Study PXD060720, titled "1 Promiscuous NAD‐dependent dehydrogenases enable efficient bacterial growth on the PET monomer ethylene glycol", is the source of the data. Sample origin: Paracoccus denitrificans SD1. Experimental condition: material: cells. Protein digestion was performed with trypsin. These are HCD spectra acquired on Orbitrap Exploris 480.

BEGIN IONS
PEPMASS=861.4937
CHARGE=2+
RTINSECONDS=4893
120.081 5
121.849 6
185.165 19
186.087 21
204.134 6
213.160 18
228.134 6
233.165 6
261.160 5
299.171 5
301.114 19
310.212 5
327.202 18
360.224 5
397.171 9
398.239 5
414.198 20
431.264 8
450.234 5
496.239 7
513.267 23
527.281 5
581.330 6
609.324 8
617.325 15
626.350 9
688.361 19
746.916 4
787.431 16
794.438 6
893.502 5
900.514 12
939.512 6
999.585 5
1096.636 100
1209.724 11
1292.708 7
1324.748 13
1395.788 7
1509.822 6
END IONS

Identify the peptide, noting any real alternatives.
- VLNADLPVIVAGEAGVGK - 99%

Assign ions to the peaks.
a_2 185.165, internal NA 186.087, y_2 204.134, b_2 213.160, internal LN 228.134, internal LNA 299.171, internal NAD 301.114, internal LPV 310.212, b_3 327.202, y_4 360.224, b_4 398.239, internal LNAD 414.198, y_5 431.264, b_5-NH3 496.239, b_5 513.267, b_6-NH3 609.324, y_7 617.325, b_6 626.350, y_8 688.361, y_9 787.431, y_10 900.514, y_11 999.585, y_12 1096.636, y_13 1209.724, y_14 1324.748, y_15 1395.788, y_16 1509.822